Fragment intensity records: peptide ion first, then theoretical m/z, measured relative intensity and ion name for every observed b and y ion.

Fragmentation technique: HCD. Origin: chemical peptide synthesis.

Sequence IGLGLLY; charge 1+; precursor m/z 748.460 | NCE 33
(171.113 60) "b2" / (182.081 20) "y1" / (284.197 210) "b3" / (295.165 150) "y2" / (341.218 1000) "b4" / (454.302 480) "b5" / (465.271 20) "y4" / (567.386 80) "b6" / (635.376 20) "y6"

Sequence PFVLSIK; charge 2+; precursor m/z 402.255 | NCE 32
(147.113 590) "y1" / (245.128 660) "b2" / (260.197 250) "y2" / (344.197 320) "b3" / (347.229 630) "y3" / (457.281 80) "b4" / (460.313 510) "y4" / (544.313 70) "b5" / (559.381 740) "y5" / (706.450 1000) "y6"

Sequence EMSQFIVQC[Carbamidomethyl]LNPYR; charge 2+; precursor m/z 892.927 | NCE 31
(175.119 90) "y1" / (261.090 80) "b2" / (338.182 30) "y2" / (348.122 20) "b3" / (435.235 440) "y3" / (476.181 50) "b4" / (549.278 260) "y4" / (623.249 140) "b5" / (662.362 120) "y5" / (736.333 40) "b6" /
(822.393 370) "y6" / (835.402 20) "b7" / (950.451 730) "y7" / (1049.520 1000) "y8" / (1162.604 550) "y9" / (1309.672 370) "y10" / (1437.731 40) "y11" / (1524.763 60) "y12"

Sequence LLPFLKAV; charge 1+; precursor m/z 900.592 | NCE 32
(189.123 10) "y2" / (227.175 170) "b2" / (317.218 490) "y3" / (324.228 140) "b3" / (430.302 230) "y4" / (471.297 580) "b4" / (577.371 40) "y5" / (584.381 290) "b5" / (674.424 1000) "y6" / (712.476 50) "b6" /
(783.513 470) "b7" / (787.508 50) "y7"